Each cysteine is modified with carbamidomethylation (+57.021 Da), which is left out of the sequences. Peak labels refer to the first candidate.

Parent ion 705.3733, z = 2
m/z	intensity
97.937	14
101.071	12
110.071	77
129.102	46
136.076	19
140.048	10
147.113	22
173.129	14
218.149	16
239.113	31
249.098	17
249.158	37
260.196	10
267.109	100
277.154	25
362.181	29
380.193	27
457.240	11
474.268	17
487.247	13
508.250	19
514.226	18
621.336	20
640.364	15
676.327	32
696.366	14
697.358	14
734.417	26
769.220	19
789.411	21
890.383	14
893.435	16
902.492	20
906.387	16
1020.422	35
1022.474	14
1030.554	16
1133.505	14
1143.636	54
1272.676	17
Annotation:
ion	m/z
b2	267.109
immonium H	110.071
y10	1143.636
y1-H2O	129.102
y6	676.327
a2	239.113
b3-H2O	362.181
b3	380.193
b6	734.417
y1	147.113
y7	789.411
b5	621.336
y8	902.492
b4	508.250
y4	474.268
y11	1272.676
b2-H2O	249.098
y2	218.149
y9	1030.554
prec-H2O²⁺	696.366
immonium Q	101.071
y4-NH3	457.240
Candidate: HEIQLISDQQAK
Match confidence: firm, 99%
Modified residues: none | Chemical formula: C60H100N18O21 | Theoretical neutral mass: 1408.7310 Da | Neutral mass: 1408.732 Da

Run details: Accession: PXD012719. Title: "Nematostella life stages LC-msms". Material from Nematostella vectensis was analysed. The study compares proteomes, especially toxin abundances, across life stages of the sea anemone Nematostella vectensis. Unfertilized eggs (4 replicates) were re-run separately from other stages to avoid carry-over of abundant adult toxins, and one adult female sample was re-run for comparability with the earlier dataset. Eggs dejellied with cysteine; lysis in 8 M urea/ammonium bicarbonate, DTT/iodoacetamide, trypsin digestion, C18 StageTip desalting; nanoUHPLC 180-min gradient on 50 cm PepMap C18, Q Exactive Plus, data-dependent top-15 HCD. The digest was prepared with trypsin. Method used for fragmentation: HCD.